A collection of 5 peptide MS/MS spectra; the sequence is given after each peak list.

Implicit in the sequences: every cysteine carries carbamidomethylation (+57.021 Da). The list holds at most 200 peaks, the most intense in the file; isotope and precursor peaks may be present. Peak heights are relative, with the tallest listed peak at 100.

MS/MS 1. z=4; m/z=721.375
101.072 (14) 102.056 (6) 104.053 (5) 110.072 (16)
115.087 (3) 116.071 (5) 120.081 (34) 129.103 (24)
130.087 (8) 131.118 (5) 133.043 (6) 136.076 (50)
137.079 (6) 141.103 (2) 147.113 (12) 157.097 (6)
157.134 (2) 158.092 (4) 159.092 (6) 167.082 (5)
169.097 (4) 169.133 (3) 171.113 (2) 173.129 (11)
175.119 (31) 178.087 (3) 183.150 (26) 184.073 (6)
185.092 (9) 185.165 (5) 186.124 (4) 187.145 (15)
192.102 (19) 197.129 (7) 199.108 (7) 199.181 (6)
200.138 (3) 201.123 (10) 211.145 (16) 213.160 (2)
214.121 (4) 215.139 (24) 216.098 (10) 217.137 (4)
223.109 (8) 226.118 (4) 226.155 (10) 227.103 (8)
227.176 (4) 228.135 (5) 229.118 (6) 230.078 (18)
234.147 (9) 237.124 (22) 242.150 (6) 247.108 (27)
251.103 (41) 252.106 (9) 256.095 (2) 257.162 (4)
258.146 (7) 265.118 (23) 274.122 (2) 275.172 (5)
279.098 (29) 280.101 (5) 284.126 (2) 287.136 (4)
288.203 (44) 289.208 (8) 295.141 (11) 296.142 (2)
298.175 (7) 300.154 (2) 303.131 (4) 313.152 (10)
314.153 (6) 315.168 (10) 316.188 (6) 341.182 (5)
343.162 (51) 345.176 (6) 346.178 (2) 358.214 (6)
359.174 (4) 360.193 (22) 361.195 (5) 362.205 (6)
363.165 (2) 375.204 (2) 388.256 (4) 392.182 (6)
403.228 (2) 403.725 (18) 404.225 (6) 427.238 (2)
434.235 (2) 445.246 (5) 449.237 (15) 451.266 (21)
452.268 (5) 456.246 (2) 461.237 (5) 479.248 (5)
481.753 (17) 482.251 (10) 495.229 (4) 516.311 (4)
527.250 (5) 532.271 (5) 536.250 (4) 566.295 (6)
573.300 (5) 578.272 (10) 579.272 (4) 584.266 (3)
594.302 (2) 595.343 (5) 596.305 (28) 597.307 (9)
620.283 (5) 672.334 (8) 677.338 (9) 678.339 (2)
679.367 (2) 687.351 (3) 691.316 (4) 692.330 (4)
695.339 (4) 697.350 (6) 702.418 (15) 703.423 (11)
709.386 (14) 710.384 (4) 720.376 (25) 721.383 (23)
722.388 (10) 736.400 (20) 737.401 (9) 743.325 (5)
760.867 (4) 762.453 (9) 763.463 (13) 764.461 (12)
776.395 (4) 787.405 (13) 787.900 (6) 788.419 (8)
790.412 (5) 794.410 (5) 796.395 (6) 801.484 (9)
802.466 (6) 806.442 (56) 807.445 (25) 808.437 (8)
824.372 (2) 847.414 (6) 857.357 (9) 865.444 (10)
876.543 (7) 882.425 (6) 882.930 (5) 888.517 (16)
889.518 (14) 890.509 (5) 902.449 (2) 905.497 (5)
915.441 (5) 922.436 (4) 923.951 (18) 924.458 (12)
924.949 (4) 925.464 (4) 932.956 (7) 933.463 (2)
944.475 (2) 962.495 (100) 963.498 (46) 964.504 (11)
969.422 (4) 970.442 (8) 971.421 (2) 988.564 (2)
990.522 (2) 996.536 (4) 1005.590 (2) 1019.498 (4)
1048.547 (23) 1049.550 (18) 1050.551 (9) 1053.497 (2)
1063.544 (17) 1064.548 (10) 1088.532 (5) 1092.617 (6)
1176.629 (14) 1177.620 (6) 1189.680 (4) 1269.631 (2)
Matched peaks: y7 806.442 | F immonium 120.081 | y5 596.305 | y7 M+1 807.445 | y1-H2O 129.103 | parent^4 721.383 | y7^2 403.725 | b19-H2O^2 923.951 | H immonium 110.072 | y4 449.237 | Q immonium 101.072 | y6 709.386 | b19-H2O^2 M+1 924.458 | y1 147.113 | y5 M+1 597.307 | b8 857.357 | y2 234.147 | b9 970.442 | y1-NH3 130.087 | y7-H2O 788.419 | b19^2 932.956 | b18^2 882.425 | y7^2 M+1 404.225 | y3 362.205 | E immonium 102.056 | y3-NH3 345.176 | b7 743.325 | b18^2 M+1 882.930 | y8 905.497 | b10-H2O^2 527.250 | y6 M+1 710.384 | b14^2 692.330 | b15^2 760.867 | b10^2 536.250 | b17-NH3^2 824.372 | y3-NH3 M+1 346.178 | b10-H2O 1053.497 | b12 1269.631 | b3-H2O 256.095 | b19^2 M+1 933.463 | b7-H2O^2 363.165
Ranked matches:
1. GTDPKDENITVVGGHSGVTIVPLFSQSK (fairly high, 90%)
Modified residues: none
Protein's organism: Neurospora crassa

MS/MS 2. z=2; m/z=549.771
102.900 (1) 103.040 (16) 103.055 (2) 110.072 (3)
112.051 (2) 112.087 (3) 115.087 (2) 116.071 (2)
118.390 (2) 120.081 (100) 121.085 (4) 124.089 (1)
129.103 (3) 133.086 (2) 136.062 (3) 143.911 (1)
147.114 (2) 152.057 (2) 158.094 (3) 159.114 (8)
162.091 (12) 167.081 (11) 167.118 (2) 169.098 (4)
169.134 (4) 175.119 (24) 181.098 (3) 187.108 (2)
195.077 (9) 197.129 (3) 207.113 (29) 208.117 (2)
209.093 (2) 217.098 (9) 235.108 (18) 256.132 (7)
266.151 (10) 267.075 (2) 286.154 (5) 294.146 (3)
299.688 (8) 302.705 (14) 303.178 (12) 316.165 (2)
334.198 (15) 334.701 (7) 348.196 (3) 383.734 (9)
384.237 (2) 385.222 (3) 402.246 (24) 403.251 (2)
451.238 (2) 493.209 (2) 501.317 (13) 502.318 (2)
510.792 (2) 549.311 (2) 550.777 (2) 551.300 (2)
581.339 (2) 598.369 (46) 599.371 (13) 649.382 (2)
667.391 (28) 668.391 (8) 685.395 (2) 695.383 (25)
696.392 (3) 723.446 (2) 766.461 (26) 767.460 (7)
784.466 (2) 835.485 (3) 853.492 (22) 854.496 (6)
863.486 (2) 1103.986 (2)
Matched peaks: F immonium 120.081 | y5 598.369 | a2 207.113 | y6-H3PO4 667.391 | y7-H3PO4 766.461 | y3 402.246 | y1 175.119 | y8-H3PO4 853.492 | b2 235.108 | y6-H3PO4^2 334.198 | y5 M+1 599.371 | y4 501.317 | y2 303.178 | y7-H3PO4^2 383.734 | b2-H2O 217.098 | y5^2 299.688 | int. SV-CO 159.114 | y6-H3PO4 M+1 668.391 | y7-H3PO4 M+1 767.460 | y6-H3PO4^2 M+1 334.701 | y8-H3PO4 M+1 854.496 | y2-NH3 286.154 | int. SV-H2O 169.098 | int. PV-CO 169.134 | F immonium M+1 121.085 | R-NH3 immonium 112.087 | y3-NH3 385.222 | y1-NH3 158.094 | int. PV 197.129 | b3-H2O 316.165 | y3-H2O 384.237 | int. SV 187.108 | y4 M+1 502.318 | a2 M+1 208.117 | y3 M+1 403.251 | y5-NH3 581.339 | int. VS(ph) 267.075
Ranked matches:
1. FSVS(ph)PVVQR (high, 99%)
Modified residues: phosphorylation on S4
Protein's organism: Neurospora crassa

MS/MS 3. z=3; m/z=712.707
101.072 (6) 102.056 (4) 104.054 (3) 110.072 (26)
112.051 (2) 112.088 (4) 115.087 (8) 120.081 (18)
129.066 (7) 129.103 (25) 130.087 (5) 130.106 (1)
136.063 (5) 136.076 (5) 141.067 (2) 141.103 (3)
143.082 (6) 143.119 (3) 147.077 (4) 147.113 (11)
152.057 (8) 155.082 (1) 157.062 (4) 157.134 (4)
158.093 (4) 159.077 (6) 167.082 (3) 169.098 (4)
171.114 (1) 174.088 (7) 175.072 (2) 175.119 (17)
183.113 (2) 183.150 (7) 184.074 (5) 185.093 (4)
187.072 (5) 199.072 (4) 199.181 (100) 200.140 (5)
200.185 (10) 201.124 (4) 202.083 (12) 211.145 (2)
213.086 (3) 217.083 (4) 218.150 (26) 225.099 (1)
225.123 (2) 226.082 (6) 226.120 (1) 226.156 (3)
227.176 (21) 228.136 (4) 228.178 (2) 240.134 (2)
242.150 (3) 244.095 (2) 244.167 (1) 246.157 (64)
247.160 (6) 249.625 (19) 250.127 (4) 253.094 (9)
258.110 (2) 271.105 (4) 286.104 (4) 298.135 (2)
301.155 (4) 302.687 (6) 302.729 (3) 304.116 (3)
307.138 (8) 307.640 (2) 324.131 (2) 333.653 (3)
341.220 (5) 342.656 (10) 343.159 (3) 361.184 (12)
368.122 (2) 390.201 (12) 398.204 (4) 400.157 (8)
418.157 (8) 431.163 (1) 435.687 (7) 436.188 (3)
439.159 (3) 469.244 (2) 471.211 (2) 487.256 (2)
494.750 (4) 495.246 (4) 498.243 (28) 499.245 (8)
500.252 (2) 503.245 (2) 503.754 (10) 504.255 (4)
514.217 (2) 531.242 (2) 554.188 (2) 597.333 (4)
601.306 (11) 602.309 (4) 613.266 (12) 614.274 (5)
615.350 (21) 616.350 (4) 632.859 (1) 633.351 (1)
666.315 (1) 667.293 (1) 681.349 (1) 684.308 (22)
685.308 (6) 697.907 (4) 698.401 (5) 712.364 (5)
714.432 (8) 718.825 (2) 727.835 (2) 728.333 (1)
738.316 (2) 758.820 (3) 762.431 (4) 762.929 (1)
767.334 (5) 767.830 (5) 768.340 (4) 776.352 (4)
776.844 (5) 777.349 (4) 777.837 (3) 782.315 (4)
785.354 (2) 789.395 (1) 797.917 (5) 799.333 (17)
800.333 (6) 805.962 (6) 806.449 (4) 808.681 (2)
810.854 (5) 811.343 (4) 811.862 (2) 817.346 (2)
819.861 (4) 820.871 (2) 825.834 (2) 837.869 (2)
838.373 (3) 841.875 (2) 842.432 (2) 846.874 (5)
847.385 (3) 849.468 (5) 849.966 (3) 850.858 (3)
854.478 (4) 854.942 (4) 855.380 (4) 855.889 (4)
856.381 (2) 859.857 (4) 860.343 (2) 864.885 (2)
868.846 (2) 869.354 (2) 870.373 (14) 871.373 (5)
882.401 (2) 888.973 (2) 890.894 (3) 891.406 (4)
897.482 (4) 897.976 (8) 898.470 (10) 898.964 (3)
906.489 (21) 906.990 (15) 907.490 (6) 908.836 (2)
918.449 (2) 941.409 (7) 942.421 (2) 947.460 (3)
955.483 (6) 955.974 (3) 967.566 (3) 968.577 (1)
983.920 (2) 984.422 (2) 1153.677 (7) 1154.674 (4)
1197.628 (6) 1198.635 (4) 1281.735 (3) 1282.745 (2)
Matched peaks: a2 199.181 | y2 218.150 | y1-H2O 129.103 | y17-H3PO4^2 906.489 | b2 227.176 | y6 615.350 | y17-H3PO4^2 M+1 906.990 | y4 390.201 | y1 147.113 | y16^2 898.470 | a2 M+1 200.185 | int. NSSE 418.157 | y11-H3PO4 1153.677 | y17-H3PO4^2 M+2 907.490 | y15-H3PO4^2 805.962 | Q immonium 101.072 | y17^2 955.483 | y1-NH3 130.087 | y16-H3PO4^2 849.468 | b3 341.220 | y2-H2O 200.140 | y14-H3PO4^2 762.431 | y15^2 854.942 | y6 M+1 616.350 | y11-H3PO4 M+1 1154.674 | int. PKGD 398.204 | R-NH3 immonium 112.088 | y13-H3PO4^2 697.907 | int. SSE-H2O 286.104 | y2-NH3 201.124 | E immonium 102.056 | y6-H2O 597.333 | int. KGD 301.155 | y8-H3PO4 854.478 | int. SSE 304.116 | y16^2 M+1 898.964 | y12-H3PO4 1281.735 | y9-H3PO4 967.566 | y16-H3PO4^2 M+1 849.966 | b2 M+1 228.178 | y12-H3PO4 M+1 1282.745 | int. GDA 244.095 | int. PKGDA 469.244 | y14-H3PO4^2 M+1 762.929 | y1-H2O M+1 130.106 | y12-H2O^2 681.349 | y9-H3PO4 M+1 968.577
Ranked matches:
1. LINSSEIQSVLRT(ph)PKGDAK (fairly high, 85%)
2. LINSSEIQS(ph)VLRTPKGDAK (very low, 15%)
The site of the modification is ambiguous.
Modified residues: phosphorylation on T13
Protein's organism: Neurospora crassa

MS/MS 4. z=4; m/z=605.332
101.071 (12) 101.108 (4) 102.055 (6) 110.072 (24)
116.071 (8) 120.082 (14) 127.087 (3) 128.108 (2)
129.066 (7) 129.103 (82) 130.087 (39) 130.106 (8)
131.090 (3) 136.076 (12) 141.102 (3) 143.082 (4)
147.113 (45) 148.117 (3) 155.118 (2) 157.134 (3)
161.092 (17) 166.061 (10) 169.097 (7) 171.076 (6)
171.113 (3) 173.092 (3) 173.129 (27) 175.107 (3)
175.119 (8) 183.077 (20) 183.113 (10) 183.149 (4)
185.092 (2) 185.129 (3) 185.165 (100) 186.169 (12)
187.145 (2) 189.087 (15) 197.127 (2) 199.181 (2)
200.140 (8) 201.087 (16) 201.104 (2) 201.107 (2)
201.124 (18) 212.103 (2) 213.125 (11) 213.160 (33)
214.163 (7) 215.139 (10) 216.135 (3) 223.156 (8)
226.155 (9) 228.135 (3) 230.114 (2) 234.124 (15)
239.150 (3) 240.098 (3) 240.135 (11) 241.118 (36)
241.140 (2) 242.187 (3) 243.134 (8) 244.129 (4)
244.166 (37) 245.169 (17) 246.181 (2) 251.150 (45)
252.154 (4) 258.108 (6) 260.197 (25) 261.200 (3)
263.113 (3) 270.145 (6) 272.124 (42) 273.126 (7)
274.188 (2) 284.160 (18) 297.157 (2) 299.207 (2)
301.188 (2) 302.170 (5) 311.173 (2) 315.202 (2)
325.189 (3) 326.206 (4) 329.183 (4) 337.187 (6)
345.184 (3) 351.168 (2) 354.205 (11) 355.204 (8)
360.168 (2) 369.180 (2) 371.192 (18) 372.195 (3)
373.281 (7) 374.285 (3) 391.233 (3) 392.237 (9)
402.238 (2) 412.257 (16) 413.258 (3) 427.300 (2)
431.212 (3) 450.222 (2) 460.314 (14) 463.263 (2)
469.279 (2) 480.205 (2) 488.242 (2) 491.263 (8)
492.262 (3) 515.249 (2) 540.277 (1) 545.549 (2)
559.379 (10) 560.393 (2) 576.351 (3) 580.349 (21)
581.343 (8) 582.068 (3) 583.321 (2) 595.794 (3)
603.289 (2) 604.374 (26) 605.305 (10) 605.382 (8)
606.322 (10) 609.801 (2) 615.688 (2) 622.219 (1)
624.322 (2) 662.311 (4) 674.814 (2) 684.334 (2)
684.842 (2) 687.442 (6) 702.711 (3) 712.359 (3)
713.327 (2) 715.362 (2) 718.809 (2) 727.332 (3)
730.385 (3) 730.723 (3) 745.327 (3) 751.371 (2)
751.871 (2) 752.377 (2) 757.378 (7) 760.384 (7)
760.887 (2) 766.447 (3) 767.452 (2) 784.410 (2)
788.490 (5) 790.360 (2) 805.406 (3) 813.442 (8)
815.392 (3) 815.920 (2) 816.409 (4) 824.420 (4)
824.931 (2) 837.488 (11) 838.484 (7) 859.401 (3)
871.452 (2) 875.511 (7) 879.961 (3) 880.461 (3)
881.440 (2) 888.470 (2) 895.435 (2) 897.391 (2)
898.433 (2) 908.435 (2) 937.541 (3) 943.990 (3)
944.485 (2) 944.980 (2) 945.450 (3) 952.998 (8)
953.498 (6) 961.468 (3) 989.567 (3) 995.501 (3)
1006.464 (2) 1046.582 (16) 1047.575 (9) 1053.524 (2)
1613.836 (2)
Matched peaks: a2 185.165 | y1-H2O 129.103 | y1 147.113 | y1-NH3 130.087 | b2 213.160 | y2 260.197 | int. IEQ 371.192 | int. TSI-H2O 284.160 | y10 1046.582 | y4 460.314 | Q immonium 101.071 | a2 M+1 186.169 | y5 559.379 | y11^3 392.237 | y1-H2O M+1 130.106 | y17^2 952.998 | y3 373.281 | b2 M+1 214.163 | y8 875.511 | y17^2 M+1 953.498 | E immonium 102.055 | y6 687.442 | y7 788.490 | int. TSI 302.170 | int. TQV 329.183 | K immonium 101.108 | y1 M+1 148.117 | y2 M+1 261.200 | y16-NH3^2 M+1 880.461 | y17-H2O^2 943.990 | int. IEQ M+1 372.195 | y16-NH3^2 879.961 | y2-H2O 242.187 | y1-NH3 M+1 131.090 | int. TSIE 431.212 | y9 989.567 | y3 M+1 374.285 | int. TQV-H2O 311.173 | y17-H2O^2 M+1 944.485 | y3^2 187.145 | y16^2 888.470 | y17-H2O^2 M+2 944.980 | b15^2 815.920 | int. EQKE 515.249
Ranked matches:
1. IVTSIEQKEESKGNSTQVSLIK (high, 99%)
Modified residues: none
Protein's organism: Neurospora crassa

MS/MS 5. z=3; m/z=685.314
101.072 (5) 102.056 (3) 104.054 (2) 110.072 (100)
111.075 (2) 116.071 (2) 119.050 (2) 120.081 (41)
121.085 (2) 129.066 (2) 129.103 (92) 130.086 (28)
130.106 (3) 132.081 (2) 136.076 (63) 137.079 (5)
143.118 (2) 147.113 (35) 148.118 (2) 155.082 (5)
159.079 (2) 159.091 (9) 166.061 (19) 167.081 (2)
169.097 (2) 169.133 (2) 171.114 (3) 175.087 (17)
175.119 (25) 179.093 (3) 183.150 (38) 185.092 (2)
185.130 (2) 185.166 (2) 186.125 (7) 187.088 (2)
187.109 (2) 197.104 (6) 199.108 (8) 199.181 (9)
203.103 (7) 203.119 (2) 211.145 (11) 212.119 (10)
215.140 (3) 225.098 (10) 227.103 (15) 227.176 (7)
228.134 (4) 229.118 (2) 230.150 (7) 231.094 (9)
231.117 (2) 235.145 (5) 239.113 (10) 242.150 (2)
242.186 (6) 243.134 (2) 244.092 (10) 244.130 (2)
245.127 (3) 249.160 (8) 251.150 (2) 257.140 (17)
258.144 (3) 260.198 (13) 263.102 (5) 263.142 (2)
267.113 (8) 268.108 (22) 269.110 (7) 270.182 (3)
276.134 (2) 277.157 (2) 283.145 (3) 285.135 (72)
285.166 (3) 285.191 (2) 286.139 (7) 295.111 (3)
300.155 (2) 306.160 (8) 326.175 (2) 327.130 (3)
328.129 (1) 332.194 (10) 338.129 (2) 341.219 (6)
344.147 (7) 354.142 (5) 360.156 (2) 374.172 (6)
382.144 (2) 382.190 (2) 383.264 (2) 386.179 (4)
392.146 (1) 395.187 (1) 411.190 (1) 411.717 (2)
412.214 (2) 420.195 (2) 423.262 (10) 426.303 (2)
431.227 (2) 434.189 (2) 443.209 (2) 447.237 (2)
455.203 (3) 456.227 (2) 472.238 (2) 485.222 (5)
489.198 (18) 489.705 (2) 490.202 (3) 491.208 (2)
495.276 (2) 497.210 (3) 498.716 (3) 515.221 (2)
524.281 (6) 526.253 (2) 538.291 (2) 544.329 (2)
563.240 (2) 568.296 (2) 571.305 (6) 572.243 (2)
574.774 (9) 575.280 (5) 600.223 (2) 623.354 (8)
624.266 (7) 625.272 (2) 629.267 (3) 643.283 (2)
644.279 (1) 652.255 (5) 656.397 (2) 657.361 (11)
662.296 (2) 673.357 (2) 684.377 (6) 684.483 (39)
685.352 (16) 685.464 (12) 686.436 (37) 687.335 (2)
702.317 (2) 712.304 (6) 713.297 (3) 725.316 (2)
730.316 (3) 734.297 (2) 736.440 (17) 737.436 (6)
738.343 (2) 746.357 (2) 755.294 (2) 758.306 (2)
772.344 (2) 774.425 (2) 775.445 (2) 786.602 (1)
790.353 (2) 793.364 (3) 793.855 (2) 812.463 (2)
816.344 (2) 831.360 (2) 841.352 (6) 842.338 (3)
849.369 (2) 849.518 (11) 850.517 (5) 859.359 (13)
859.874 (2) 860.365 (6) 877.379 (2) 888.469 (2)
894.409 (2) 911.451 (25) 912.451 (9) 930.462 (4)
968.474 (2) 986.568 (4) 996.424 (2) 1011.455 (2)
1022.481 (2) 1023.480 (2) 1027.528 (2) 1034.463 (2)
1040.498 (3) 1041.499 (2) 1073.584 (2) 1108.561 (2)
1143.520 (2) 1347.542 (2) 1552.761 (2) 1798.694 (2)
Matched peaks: H immonium 110.072 | y1-H2O 129.103 | b2 285.135 | Y immonium 136.076 | F immonium 120.081 | y1 147.113 | y1-NH3 130.086 | y7 911.451 | int. PEFD 489.198 | a2 257.140 | int. EP 227.103 | y2 260.198 | b7-H2O 859.359 | int. HT 239.113 | int. SH 225.098 | y3 423.262 | y7 M+1 912.451 | int. YL-CO 249.160 | int. EP-CO 199.108 | b2 M+1 286.139 | y2-H2O 242.186 | b7-H2O M+1 860.365 | int. PEF 374.172 | int. SH-CO 197.104 | Y immonium M+1 137.079 | int. FD 263.102 | Q immonium 101.072 | int. SHE 354.142 | b3 386.179 | int. PEFD M+1 490.202 | y1-H2O M+1 130.106 | y8 1040.498 | b8-H2O^2 498.716 | E immonium 102.056 | b4-H2O 497.210 | a2 M+1 258.144 | y4 538.291 | b6 790.353 | b7 877.379 | b8-H2O 996.424 | y8-H2O 1022.481 | b5 662.296 | b4 515.221 | F immonium M+1 121.085 | y8 M+1 1041.499 | H immonium M+1 111.075 | int. FQ 276.134 | int. YL 277.157 | b9-H2O^2 563.240 | b6-H2O 772.344 | y1 M+1 148.118 | int. PEFD M+2 491.208 | b13^2 816.344 | b9^2 572.243 | y7^2 456.227 | y8-H2O M+1 1023.480 | int. EFD 392.146
Ranked matches:
1. FHTEFQSHEPEFDYLK (high, 99%)
Modified residues: none
Protein's organism: Neurospora crassa

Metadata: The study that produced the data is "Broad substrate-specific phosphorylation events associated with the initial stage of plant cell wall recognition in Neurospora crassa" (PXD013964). Organism: Neurospora crassa. Digestion enzyme: trypsin. What were the spectra measured on? Q Exactive.